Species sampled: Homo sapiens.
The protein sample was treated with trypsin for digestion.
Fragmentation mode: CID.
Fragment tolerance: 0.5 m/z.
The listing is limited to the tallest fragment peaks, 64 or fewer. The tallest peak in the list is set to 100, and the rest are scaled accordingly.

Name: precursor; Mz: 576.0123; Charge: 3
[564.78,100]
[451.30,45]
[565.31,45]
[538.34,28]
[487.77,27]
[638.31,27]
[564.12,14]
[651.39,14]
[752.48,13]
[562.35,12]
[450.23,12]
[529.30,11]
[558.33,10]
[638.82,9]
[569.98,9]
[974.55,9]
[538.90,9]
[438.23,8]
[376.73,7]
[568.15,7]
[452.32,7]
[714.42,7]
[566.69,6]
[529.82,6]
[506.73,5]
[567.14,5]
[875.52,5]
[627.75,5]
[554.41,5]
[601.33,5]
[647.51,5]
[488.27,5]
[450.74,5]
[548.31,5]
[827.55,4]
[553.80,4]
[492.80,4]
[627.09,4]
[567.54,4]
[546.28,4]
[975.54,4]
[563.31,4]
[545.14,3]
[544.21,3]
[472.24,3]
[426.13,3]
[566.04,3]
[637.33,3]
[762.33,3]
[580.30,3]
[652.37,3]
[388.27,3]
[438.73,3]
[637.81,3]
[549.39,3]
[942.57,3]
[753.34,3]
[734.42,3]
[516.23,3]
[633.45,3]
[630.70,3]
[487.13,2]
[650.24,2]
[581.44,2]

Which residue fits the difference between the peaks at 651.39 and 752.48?
The separation is 101.09, consistent with threonine (T) at residue mass 101.05.

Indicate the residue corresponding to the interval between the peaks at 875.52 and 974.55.
That is a gap of 99.03, so it matches valine (V) (residue mass 99.07).

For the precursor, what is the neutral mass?
1725.015 Da, calculated as (m/z − 1.00728) × 3.

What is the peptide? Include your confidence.
(+304.21)-QTEVLVTAEK(+304.21)
How sure: 99%

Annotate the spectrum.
{"y1": 451.30, "y2": 580.30, "y3": 651.39, "y4": 752.48, "b4": 762.33, "b5": 875.52, "b6": 974.55, "b6 2+": 487.77, "b7 2+": 538.34, "y2-H2O": 562.35, "b7-H2O 2+": 529.30, "b8-H2O 2+": 564.78, "b9 2+ or y9-H2O 2+": 638.31, "precursor-H2O 3+": 569.98, "y1 isotope": 452.32, "y3 isotope": 652.37, "y4 isotope": 753.34, "b6 isotope": 975.54}